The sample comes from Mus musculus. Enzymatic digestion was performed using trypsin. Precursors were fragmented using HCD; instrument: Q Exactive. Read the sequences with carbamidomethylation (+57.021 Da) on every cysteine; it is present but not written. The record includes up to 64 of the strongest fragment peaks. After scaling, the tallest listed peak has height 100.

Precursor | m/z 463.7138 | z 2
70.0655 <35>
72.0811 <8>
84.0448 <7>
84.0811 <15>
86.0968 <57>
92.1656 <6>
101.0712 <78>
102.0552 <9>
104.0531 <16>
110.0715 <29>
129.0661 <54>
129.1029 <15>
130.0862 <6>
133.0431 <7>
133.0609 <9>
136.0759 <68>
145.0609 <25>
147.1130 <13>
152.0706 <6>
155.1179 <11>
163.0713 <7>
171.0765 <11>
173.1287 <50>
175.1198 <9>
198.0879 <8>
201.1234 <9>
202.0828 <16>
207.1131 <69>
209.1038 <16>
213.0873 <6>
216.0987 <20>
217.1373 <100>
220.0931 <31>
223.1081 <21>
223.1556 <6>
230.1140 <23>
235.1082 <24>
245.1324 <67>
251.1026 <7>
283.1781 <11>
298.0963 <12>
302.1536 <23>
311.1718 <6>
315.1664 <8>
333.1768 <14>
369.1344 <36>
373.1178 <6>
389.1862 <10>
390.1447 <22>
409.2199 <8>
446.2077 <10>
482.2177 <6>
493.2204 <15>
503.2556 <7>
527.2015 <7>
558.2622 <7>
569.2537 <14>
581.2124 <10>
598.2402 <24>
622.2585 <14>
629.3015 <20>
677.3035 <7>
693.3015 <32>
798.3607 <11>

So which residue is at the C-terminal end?
Asparagine [N].

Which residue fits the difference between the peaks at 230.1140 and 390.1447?
Peak-to-peak difference 160.0307; matches cysteine (C) with carbamidomethylation, residue mass 160.0306.

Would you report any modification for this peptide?
Negative.

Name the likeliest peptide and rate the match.
GASIAHCPN (near certain, 99%)

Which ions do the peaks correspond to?
ion	m/z
y1	133.06
y2	230.11
y3	390.14
y4	527.20
y5	598.24
y7	798.36
b2	129.07
b3	216.10
y2-NH3	213.09
y3-NH3	373.12
y5-NH3	581.21
b3-H2O	198.09
b4-H2O	311.17
a2	101.07
int AHC	369.13
int SIAH	409.22
int IAHC	482.22
imm(P)	70.07
imm(L/I)	86.10
imm(H)	110.07
imm(C(cam))	133.04

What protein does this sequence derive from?
Guanine deaminase (Gda, Q9R111), residues 295 to 303.

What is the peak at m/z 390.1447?
What appears at m/z 390.1447 is y3, namely the last 3 residues (CPN), charge 1+.

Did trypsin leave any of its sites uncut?
None present.